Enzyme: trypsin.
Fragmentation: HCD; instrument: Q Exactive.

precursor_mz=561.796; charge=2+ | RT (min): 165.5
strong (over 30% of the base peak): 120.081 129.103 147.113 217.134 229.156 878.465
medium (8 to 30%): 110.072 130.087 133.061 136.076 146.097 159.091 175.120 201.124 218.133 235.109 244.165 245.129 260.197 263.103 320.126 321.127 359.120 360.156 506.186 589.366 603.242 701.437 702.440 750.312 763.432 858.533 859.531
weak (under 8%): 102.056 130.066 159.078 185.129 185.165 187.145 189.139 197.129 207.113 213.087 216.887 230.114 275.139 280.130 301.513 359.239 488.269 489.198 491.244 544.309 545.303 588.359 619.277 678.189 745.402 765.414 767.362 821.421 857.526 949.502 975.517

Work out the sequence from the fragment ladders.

The 2+ precursor ion, m/z 561.796, has neutral mass 1121.577 Da.

y series, read from the C-terminus, beginning at water plus a proton (19.018):
y1 147.113: +128.095 = K
y2 260.197: +113.084 = L/I
y? 763.432: +503.235 = a gap that this step does not resolve
y? 878.465: +115.033 = D
y? 975.517: +97.052 = P
MH+ minus the last y ion: 147.07 = F

We read the b series from the N-terminus, starting from a proton (1.007):
b2 245.129: +244.122 = a gap consistent with F + P, or L/I + M
b3 360.156: +115.027 = D
b4 489.198: +129.042 = E
b5 603.242: +114.044 = N
b6 750.312: +147.070 = F
MH+ minus water minus the last b ion: 354.26 = a gap that this step does not resolve

From b 750.312, y 260.197 and the neutral mass: 113.08 = L/I

Peptide matched to the spectrum: FPDENFLLK, computed mass 1121.576 Da. Telling L from I takes more than these masses.

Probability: 99%
Explained peaks: [(120.08, "imm(F)"), (217.13, "a2"), (878.47, "y7"), (147.11, "y1"), (129.10, "y1-H2O"), (603.24, "b5"), (130.09, "y1-NH3"), (260.20, "y2"), (750.31, "b6"), (506.19, "int DENF"), (245.13, "b2"), (763.43, "y6"), (359.12, "int DEN"), (360.16, "b3"), (102.06, "imm(E)"), (975.52, "y8"), (489.20, "b4"), (213.09, "int PD")]